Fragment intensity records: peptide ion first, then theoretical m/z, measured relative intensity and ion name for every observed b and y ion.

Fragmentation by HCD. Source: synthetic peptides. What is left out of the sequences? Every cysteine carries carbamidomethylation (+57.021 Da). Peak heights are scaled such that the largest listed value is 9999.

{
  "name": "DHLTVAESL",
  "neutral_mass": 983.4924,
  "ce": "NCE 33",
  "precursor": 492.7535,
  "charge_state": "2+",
  "ms2": {"110.071": [444, "H immonium"],"132.102": [8222, "y1"],"219.134": [9999, "y2"],"253.093": [6928, "b2"],"366.177": [6684, "b3"],"467.225": [5698, "b4"],"566.293": [3325, "b5"],"619.330": [1434, "y6"],"637.330": [6962, "b6"],"766.373": [3379, "b7"],"853.405": [702, "b8"]}
}

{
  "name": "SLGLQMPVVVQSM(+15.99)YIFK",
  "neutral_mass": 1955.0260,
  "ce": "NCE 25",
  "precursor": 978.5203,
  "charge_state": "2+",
  "ms2": {"147.113": [204, "y1"],"201.123": [352, "b2"],"258.145": [1451, "b3"],"294.181": [669, "y2"],"371.229": [1227, "b4"],"407.265": [246, "y3"],"499.287": [1557, "b5"],"570.329": [211, "y4"],"630.328": [2995, "b6"],"663.860": [749, "y11++"],"717.364": [235, "y5"],"727.381": [148, "b7"],"729.380": [554, "y12++"],"793.409": [408, "y13++"],"804.396": [584, "y6"],"826.449": [288, "b8"],"878.462": [165, "y15++"],"925.518": [484, "b9"],"932.455": [1211, "y7"],"1024.586": [254, "b10"],"1031.523": [1769, "y8"],"1130.591": [1033, "y9"],"1152.645": [110, "b11"],"1229.660": [328, "y10"],"1326.713": [9999, "y11"],"1457.753": [2262, "y12"],"1549.775": [103, "b14"],"1585.812": [820, "y13"],"1662.859": [128, "b15"]}
}

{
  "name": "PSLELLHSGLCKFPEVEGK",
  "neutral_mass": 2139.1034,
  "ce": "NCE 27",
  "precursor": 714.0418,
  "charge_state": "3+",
  "ms2": {"147.113": [2593, "y1"],"185.092": [4235, "b2"],"204.134": [4440, "y2"],"298.176": [1965, "b3"],"333.177": [1135, "y3"],"427.219": [1897, "b4"],"432.245": [1559, "y4"],"547.271": [1628, "y9++"],"632.324": [1227, "y11++"],"653.387": [1827, "b6"],"658.341": [5649, "y6"],"668.358": [2712, "b12++"],"675.840": [3327, "y12++"],"741.892": [2622, "b13++"],"744.369": [4001, "y13++"],"790.419": [1546, "b14++"],"800.911": [3759, "y14++"],"805.409": [2849, "y7"],"857.453": [4401, "y15++"],"921.975": [5180, "y16++"],"978.517": [6454, "y17++"],"1022.033": [9999, "y18++"]}
}

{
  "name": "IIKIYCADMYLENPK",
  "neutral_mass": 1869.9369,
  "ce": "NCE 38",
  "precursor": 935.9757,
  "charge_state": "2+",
  "ms2": {"147.113": [2198, "y1"],"227.175": [2478, "b2"],"244.166": [9999, "y2"],"355.270": [2390, "b3"],"358.208": [4580, "y3"],"468.354": [4777, "b4"],"487.251": [2783, "y4"],"600.335": [2231, "y5"],"631.418": [774, "b5"],"763.398": [1594, "y6"],"822.892": [306, "y13++"],"894.439": [1716, "y7"],"1009.466": [880, "y8"],"1080.503": [921, "y9"],"1240.534": [1628, "y10"],"1403.597": [2239, "y11"],"1516.681": [901, "y12"]}
}